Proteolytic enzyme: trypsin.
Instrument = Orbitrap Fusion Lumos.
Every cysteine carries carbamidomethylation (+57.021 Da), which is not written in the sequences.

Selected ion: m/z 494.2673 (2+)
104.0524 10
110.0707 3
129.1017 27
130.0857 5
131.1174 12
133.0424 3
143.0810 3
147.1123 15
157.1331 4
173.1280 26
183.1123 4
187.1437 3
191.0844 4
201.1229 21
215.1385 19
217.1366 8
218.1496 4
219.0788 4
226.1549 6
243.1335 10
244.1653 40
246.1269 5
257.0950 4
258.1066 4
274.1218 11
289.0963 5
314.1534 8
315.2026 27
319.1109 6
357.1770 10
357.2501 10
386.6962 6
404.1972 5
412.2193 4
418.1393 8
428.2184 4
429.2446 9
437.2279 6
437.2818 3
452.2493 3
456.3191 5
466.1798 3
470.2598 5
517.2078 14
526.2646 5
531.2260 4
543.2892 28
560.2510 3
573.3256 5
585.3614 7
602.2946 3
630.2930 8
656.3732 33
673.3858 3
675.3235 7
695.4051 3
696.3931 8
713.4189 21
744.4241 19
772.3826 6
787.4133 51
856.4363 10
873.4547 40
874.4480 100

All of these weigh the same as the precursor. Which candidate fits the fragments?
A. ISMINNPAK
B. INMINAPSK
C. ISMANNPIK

ISMINNPAK (A). Series b and y, matched ions: 9 for A, 2 for B and 6 for C.

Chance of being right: 0.99
Interpreted peaks: immonium M = 104.0524, y1-H2O = 129.1017, y1-NH3 = 130.0857, y1 = 147.1123, a2 = 173.1280, b2-H2O = 183.1123, int. SM-CO = 191.0844, b2 = 201.1229, y2 = 218.1496, int. SM = 219.0788, b3-H2O = 314.1534, y3 = 315.2026, y4-NH3 = 412.2193, y4 = 429.2446, y5-NH3 = 526.2646, y5 = 543.2892, y6 = 656.3732, y7 = 787.4133, y8-H2O = 856.4363, y8 = 874.4480